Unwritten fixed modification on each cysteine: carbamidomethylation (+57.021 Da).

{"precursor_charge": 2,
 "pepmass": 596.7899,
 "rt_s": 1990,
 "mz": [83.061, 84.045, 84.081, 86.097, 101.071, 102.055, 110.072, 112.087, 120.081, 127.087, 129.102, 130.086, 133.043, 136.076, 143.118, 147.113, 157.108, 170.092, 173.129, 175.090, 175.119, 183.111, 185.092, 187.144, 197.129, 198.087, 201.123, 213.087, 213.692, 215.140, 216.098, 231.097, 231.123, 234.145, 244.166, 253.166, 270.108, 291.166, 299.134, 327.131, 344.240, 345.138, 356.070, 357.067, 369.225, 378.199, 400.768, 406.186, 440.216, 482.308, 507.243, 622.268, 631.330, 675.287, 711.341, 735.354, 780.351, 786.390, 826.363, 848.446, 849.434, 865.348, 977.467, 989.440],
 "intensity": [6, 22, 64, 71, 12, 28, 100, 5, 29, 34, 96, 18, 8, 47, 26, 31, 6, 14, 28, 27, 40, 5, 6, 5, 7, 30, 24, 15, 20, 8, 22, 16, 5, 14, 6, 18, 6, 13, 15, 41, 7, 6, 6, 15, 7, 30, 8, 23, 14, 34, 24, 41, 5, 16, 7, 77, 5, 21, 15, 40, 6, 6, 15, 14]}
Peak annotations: imm(E-H2O) at 84.05; imm(K-NH3) at 84.08; imm(L/I) at 86.10; imm(E) at 102.06; y1-H2O at 129.10; y1-NH3 at 130.09; y1 at 147.11; b3-H2O at 198.09; b3 at 216.10; y2 at 234.15; y3 at 291.17; b4-H2O at 327.13; b4 at 345.14; y4 at 378.20; b5-H2O at 440.22; y5 at 507.24; y6 at 622.27; y7 at 735.35; y8 at 848.45; y9 at 977.47
Proposed sequence: GGTEILDESGSK
Conf.: 99%
Mass error: +2.8 ppm; Bond coverage: 9 of 11; Protein match: Aminomethyltransferase (DPMN_118323, A0A9D4JLT0); Taxon: Dreissena polymorpha; Order not shown by the fragments: G1-T3

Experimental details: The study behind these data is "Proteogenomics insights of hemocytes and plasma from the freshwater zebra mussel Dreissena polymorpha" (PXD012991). Sample: Dreissena polymorpha. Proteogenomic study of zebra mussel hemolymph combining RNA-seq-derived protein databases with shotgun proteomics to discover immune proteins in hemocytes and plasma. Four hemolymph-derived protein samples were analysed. Proteins were subjected to digestion with trypsin. Measurements were performed with Q Exactive as the instrument.